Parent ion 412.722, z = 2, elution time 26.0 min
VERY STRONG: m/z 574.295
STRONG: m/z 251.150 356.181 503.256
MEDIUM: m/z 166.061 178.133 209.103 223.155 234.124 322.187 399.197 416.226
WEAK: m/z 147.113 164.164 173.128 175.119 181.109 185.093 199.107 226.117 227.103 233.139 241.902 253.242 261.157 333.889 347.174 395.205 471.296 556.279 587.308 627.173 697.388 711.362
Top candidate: LHASPSGR
Match confidence: confident
Next best: none
Modified residues: none
Matched intensity: 77%
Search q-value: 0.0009
Assigned peaks: [(574.30, "y_6"), (251.15, "b_2"), (503.26, "y_5"), (356.18, "y_7(2+)"), (209.10, "int. HA"), (223.16, "a_2"), (416.23, "y_4"), (399.20, "y_4-17"), (322.19, "b_3"), (556.28, "y_6-18"), (175.12, "y_1"), (181.11, "int. HA-28"), (347.17, "y_7-18(2+)"), (233.14, "b_2-18"), (185.09, "int. SP")]

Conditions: The origin of the sample is Arabidopsis thaliana. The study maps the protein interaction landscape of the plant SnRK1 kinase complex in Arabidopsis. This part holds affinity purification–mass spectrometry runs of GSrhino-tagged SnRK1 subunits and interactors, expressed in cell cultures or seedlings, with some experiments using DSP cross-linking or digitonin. Protein cleavage by trypsin.